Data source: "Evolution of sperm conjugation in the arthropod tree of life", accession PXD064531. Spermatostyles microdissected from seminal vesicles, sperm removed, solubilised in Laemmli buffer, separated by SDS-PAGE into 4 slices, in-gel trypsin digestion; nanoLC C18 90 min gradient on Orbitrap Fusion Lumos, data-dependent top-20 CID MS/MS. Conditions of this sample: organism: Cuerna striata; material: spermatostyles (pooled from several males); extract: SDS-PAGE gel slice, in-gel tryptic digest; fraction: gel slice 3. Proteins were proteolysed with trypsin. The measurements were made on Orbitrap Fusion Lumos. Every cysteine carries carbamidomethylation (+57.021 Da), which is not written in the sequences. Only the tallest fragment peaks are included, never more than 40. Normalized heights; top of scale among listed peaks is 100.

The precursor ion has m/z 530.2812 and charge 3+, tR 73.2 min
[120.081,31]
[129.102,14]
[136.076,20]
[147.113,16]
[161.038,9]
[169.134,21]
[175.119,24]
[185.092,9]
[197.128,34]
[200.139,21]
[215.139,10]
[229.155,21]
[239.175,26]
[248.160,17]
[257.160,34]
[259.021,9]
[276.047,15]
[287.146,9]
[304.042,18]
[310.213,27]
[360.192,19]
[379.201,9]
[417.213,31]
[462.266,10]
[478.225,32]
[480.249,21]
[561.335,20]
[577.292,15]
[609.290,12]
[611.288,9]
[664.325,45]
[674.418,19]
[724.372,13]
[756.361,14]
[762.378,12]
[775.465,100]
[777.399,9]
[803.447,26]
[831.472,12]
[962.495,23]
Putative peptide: NLQQIGASLSVTSDR
ID confidence: 90%
Next best: n/a
PTMs: none
Elemental formula: C65H113N21O25
Share of listed intensity explained: 18%
Cleavages seen: 5 of 14
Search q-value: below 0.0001
Observed mass: 1587.822 Da
Assigned peaks: 175.119 (y1); 200.139 (a2); 478.225 (y4); 577.292 (y5); 664.325 (y6); 777.399 (y7)